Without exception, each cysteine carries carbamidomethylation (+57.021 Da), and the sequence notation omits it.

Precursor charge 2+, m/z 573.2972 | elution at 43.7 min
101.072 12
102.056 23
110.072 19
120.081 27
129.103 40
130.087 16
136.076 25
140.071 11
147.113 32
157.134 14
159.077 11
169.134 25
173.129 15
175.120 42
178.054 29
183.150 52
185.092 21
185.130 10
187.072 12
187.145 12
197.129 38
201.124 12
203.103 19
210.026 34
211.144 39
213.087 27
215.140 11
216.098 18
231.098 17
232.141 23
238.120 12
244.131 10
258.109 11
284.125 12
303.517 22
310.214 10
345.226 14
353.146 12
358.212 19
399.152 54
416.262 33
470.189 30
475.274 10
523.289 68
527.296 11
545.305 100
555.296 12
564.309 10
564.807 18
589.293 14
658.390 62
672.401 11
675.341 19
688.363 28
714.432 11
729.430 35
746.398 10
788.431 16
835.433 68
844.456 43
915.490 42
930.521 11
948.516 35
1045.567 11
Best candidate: ETADAIEALGR - confident
Formula: C47H80N14O19
Theoretical neutral mass: 1144.5724 Da
Explained intensity: 38%
Observed mass: 1144.580 Da
Peaks accounted for:
* 545.305 = y5
* 658.390 = y6
* 399.152 = b4-H2O
* 844.456 = y8
* 915.490 = y9
* 175.120 = y1
* 729.430 = y7
* 416.262 = y4
* 470.189 = b5-H2O
* 213.087 = b2-H2O
* 102.056 = a1
* 232.141 = y2
* 203.103 = a2
* 231.098 = b2
* 345.226 = y3
* 284.125 = b3-H2O
* 527.296 = y5-H2O
* 258.109 = ADA internal

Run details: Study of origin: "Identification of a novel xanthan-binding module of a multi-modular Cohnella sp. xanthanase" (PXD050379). Origin (species): Cohnella sp. Sample details: strain: 56 VKM B-36720; genome: JAZDQE000000000; material: culture supernatant (secretome); extract: in-gel tryptic digest. The digesting enzyme was trypsin. For these measurements the instrument was Q Exactive HF and fragmentation was done by HCD.